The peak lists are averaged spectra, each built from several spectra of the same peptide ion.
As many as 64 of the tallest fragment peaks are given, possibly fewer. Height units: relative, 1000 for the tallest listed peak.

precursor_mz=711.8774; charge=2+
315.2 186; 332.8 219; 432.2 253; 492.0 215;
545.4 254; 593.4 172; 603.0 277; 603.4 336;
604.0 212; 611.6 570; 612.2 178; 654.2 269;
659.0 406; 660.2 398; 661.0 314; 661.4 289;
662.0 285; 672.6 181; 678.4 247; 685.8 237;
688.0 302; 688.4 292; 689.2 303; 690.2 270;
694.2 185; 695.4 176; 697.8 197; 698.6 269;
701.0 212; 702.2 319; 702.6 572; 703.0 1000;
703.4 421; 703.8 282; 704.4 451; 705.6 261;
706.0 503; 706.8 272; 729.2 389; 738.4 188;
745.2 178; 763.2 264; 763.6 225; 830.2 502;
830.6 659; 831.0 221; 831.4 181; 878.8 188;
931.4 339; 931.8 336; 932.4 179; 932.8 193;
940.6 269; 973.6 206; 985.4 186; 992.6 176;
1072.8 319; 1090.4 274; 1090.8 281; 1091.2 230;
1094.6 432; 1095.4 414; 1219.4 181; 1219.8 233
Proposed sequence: VTQYTIGDLVEGK
Chance of being right: 99%
Modified residues: none
Formula: C63H103N15O22
Calculated mass: 1421.7402 Da
Matched intensity: 27%
Ions assigned: 432.2 y4 | 492.0 b4 | 545.4 y5 | 593.4 b5 | 611.6 y11²⁺ | 688.4 b6-H2O | 703.0 p-H2O²⁺ | 745.2 b7-H2O | 763.2 b7 | 830.6 y8 | 931.4 y9 | 1090.4 b10 | 1094.6 y10 | 1219.4 b11

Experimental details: The sample comes from Danio rerio. Spectra were acquired by CID fragmentation. The fragment scans are low resolution (about ±0.5 m/z).